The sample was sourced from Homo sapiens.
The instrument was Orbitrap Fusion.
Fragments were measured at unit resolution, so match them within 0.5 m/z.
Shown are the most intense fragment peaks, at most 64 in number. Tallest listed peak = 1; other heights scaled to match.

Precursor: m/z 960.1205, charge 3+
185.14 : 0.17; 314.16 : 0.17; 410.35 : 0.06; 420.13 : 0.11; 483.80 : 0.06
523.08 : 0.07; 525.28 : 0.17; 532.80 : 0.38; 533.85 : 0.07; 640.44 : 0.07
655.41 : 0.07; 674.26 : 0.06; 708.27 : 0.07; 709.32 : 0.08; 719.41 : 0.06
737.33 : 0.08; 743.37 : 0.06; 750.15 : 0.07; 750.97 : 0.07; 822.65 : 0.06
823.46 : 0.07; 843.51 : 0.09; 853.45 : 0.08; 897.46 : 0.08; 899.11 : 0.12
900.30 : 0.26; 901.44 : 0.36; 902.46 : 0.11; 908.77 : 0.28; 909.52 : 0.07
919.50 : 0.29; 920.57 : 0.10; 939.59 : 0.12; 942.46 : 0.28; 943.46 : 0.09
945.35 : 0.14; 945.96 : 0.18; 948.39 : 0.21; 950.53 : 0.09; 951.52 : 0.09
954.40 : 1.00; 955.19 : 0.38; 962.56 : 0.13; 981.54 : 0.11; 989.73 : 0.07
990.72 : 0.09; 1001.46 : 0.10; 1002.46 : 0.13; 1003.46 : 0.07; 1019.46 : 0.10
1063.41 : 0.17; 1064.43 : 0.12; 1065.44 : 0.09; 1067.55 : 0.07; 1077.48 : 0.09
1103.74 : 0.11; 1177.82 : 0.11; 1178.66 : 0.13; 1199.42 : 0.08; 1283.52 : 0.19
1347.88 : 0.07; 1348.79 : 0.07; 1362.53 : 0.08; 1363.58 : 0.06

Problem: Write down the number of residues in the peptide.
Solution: Peptide length = 24 residues.

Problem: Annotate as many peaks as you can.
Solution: 185.14 = y1; 314.16 = y2; 674.26 = y6; 900.30 = y8; 1063.41 = y9; 1199.42 = y10; 1362.53 = y11; 1177.82 = y19++; 410.35 = b4; 525.28 = b5; 532.80 = b9++; 708.27 = b12++; 908.77 = b15++; 1283.52 = b22++; 1347.88 = b23++; 899.11 = y15-H2O++ or b23+++; 954.40 = precursor-H2O+++; 1363.58 = y11 iso1

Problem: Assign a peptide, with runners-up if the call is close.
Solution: SVGR[Label:13C(6)15N(4)]DER[Label:13C(6)15N(4)]EDITHTYK[Label:13C(6)15N(2)]YPEGSSEER[Label:13C(6)15N(4)]
ID confidence: confident
Other contenders: none

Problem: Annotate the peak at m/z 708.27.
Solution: mz=708.27; ion=b12++; description=the first 12 residues (SVGRDEREDITH), charge 2+